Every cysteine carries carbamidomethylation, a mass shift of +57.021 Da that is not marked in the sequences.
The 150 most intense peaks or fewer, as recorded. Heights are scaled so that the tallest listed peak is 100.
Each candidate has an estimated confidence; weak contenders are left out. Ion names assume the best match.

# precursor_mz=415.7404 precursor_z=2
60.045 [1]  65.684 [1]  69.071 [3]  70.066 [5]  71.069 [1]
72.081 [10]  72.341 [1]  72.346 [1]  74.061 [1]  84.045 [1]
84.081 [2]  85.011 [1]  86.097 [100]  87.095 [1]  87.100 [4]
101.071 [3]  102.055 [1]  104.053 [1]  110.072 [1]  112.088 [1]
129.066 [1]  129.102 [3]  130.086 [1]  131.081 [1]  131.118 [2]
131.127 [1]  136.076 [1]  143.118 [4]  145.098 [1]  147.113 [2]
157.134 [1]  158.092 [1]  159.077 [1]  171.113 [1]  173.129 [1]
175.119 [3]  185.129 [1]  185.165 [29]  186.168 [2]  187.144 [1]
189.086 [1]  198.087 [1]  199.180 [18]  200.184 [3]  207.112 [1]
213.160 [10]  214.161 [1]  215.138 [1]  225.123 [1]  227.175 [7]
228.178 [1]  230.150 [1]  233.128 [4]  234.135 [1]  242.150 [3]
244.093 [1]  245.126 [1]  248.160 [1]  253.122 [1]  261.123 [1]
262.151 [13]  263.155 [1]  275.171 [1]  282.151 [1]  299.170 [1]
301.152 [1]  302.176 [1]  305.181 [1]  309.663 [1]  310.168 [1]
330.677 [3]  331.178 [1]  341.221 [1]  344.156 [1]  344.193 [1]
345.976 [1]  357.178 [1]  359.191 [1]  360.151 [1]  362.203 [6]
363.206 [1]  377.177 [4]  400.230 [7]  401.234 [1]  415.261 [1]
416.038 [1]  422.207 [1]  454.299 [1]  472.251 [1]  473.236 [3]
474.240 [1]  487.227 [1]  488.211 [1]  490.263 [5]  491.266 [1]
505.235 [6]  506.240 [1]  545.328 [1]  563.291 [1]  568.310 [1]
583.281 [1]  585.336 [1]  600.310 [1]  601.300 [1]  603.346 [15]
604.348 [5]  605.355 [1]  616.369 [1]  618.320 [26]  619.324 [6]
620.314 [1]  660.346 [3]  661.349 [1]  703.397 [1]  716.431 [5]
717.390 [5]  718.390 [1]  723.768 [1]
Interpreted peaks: Imm-L/I = 86.097; a2 = 185.165; y5 = 618.320; y2 = 262.151; Imm-V = 72.081; b2 = 213.160; y4 = 505.235; y5 iso1 = 619.324; y6 = 717.390; y3 = 377.177; Imm-L/I iso1 = 87.100; y1 = 175.119; Imm-Q = 101.071; int LQ = 242.150; a2 iso1 = 186.168; y4 iso1 = 506.240; y4-NH3 = 488.211; y5 2+ = 309.663; y4-H2O = 487.227; y3-NH3 = 360.151; y2 iso1 = 263.155; int LQD = 357.178; Imm-R-NH3 = 112.088; Imm-S = 60.045; b2 iso1 = 214.161; y6 iso1 = 718.390; y1-NH3 = 158.092; int QD = 244.093; Imm-Q-NH3 = 84.045; b4 = 454.299; y5 2+ iso1 = 310.168; y5-H2O = 600.310; y4 2+ = 253.122; int VLQ = 341.221; y5-NH3 2+ = 301.152; y2-NH3 = 245.126
Shortlist: {"IVLQDSR": "confident, 98%"}
PTMs: none; Molecular formula: C35H63N11O12; Share of listed intensity explained: 62%
Probable co-eluting peptide: ILIQGGTK/2 at m/z 415.26, with y1 = 147.113; b2 = 227.175; y2 = 248.160; y3 = 305.181; y4 = 362.203; y5 = 490.263; y6 = 603.346; y7 = 716.431

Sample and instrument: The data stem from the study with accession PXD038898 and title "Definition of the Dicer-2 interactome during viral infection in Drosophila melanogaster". Derived from Drosophila melanogaster. Experimental condition: material: whole adult flies; extract: anti-GFP immunoprecipitate. Protease for the digest: trypsin. The experiment used Q Exactive as its mass spectrometer.